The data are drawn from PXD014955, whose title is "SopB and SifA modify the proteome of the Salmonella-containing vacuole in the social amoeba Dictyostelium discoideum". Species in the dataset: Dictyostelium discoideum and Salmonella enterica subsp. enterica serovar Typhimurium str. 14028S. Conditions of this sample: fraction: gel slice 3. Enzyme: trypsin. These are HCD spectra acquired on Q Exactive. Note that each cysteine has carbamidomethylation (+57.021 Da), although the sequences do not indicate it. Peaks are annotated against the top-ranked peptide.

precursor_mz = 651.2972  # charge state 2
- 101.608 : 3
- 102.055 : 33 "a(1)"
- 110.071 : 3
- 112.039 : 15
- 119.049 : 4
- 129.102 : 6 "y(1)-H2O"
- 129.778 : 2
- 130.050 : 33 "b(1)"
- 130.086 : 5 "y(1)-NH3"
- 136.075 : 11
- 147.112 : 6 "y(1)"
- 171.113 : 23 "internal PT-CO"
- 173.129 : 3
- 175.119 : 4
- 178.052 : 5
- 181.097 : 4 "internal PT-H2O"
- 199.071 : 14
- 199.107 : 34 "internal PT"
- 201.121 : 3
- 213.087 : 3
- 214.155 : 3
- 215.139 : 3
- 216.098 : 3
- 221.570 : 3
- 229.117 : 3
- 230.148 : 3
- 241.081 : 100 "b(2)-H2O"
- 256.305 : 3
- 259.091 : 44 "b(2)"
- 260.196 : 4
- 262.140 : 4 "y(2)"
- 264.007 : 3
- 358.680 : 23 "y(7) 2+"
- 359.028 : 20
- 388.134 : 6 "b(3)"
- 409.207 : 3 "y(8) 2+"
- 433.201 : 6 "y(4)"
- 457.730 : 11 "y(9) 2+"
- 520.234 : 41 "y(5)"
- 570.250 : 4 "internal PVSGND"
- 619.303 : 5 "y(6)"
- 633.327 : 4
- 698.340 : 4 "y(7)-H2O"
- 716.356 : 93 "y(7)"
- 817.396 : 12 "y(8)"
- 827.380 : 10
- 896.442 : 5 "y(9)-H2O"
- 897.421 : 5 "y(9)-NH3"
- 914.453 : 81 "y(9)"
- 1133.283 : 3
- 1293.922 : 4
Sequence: [+42.0106]-SEEPTPVSGNDK
Chance of being right: 0.99
PTMs: acetylation on the N-terminus | Formula: C53H84N14O24 | Monoisotopic mass: 1300.5783 Da | Precursor error: +1.2 ppm | Matched intensity: 81% | Backbone bonds with an ion: 10 of 11 | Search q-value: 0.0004 | Source protein: Alpha-actinin A (abpA, P05095) | Protein positions: 2-13 | Organism: Dictyostelium discoideum